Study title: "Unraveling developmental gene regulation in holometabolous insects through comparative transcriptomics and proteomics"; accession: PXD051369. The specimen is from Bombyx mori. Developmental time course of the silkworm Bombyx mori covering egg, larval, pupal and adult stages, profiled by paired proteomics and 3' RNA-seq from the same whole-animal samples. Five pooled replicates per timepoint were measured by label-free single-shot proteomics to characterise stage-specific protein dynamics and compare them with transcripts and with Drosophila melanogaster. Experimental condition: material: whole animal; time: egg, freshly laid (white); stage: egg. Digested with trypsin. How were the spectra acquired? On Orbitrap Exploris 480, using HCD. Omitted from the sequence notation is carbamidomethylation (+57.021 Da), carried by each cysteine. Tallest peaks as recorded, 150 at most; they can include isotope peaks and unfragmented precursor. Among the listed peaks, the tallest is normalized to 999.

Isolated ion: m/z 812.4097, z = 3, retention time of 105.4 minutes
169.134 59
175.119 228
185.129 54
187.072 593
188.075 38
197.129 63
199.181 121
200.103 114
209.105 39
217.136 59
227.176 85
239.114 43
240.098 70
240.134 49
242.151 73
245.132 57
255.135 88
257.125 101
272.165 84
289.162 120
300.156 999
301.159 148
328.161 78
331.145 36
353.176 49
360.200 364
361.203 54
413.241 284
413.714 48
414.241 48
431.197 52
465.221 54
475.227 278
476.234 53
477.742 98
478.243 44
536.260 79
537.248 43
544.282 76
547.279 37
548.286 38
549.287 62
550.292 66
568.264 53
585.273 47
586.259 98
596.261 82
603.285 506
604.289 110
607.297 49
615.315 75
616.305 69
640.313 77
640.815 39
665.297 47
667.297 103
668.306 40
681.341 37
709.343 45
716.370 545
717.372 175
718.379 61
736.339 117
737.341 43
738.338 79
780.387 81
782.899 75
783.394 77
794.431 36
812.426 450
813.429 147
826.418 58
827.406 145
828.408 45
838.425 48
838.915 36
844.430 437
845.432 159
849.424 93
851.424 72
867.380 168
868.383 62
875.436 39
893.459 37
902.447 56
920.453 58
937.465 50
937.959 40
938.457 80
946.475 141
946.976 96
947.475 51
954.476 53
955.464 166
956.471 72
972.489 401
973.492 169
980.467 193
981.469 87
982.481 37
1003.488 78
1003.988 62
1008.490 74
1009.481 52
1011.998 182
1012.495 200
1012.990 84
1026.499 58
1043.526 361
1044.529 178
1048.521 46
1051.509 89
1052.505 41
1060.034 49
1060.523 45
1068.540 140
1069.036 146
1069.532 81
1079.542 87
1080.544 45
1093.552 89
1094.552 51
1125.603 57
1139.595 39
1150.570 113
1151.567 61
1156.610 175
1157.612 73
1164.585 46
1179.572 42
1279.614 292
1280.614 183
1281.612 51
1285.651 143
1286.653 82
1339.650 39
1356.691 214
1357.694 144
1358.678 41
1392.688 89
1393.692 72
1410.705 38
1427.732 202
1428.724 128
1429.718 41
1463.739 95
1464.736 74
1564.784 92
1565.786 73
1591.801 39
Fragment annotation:
m/z 175.119: y1
m/z 289.162: y2
m/z 360.200: y3
m/z 475.227: y4
m/z 603.285: y5
m/z 716.370: y6
m/z 844.430: y7
m/z 972.489: y8
m/z 1043.526: y9
m/z 1156.610: y10
m/z 1285.651: y11
m/z 1356.691: y12
m/z 1427.732: y13
m/z 1564.784: y14
m/z 782.899: y14++
m/z 946.475: y17++
m/z 1011.998: y18++
m/z 1068.540: y19++
m/z 187.072: b2
m/z 300.156: b3
m/z 413.241: b4
m/z 544.282: b5
m/z 615.315: b6
m/z 1008.490: b9
m/z 1079.542: b10
m/z 1150.570: b11
m/z 1279.614: b12
m/z 640.313: b12++
m/z 1392.688: b13
m/z 1463.739: b14
m/z 1591.801: b15
m/z 585.273: y5-H2O
m/z 586.259: y5-NH3
m/z 826.418: y7-H2O
m/z 827.406: y7-NH3
m/z 413.714: y7-H2O++
m/z 954.476: y8-H2O
m/z 955.464: y8-NH3
m/z 477.742: y8-H2O++
m/z 1026.499: y9-NH3
m/z 1139.595: y10-NH3
m/z 1410.705: y13-NH3
m/z 902.447: y16-NH3++
m/z 937.465: y17-H2O++
m/z 1003.488: y18-NH3++
m/z 1060.034: y19-NH3++
m/z 851.424: b16-H2O++
m/z 272.165: a3
m/z 185.129: AL internal
m/z 199.181: LL-CO internal
m/z 200.103: AQ internal
m/z 209.105: HA internal
m/z 217.136: LM-CO internal
m/z 227.176: LL internal
m/z 242.151: QL internal
m/z 245.132: LM internal
m/z 257.125: QQ internal
m/z 328.161: AQQ internal
m/z 331.145: MAQ internal
m/z 465.221: AQQH internal
m/z 188.075: b2 isotope
m/z 301.159: b3 isotope
m/z 361.203: y3 isotope
m/z 414.241: b4 isotope
m/z 476.234: y4 isotope
m/z 478.243: y8-H2O++ isotope
m/z 604.289: y5 isotope
m/z 640.815: b12++ isotope
m/z 717.372: y6 isotope
m/z 718.379: y6 2nd isotope
m/z 783.394: y14++ isotope
m/z 828.408: y7-NH3 isotope
m/z 845.432: y7 isotope
m/z 937.959: y17-H2O++ isotope
m/z 938.457: y17-H2O++ 2nd isotope
m/z 946.976: y17++ isotope
m/z 947.475: y17++ 2nd isotope
m/z 956.471: y8-NH3 isotope
m/z 973.492: y8 isotope
m/z 1003.988: y18-NH3++ isotope
m/z 1012.495: y18++ isotope
m/z 1012.990: y18++ 2nd isotope
m/z 1044.529: y9 isotope
m/z 1069.036: y19++ isotope
m/z 1069.532: y19++ 2nd isotope
m/z 1080.544: b10 isotope
m/z 1151.567: b11 isotope
m/z 1157.612: y10 isotope
m/z 1280.614: b12 isotope
m/z 1281.612: b12 2nd isotope
m/z 1286.653: y11 isotope
m/z 1357.694: y12 isotope
m/z 1393.692: b13 isotope
m/z 1428.724: y13 isotope
m/z 1429.718: y13 2nd isotope
m/z 1464.736: b14 isotope
m/z 1565.786: y14 isotope
Likeliest peptide: DALLMAQQHAAELAQQLQDANR - 0.99
Mods: none; Error: +2.0 ppm; Share of listed intensity explained: 77%; Cleavages seen: 19 of 21; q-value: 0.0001; Residues the ladder does not order: D1-A2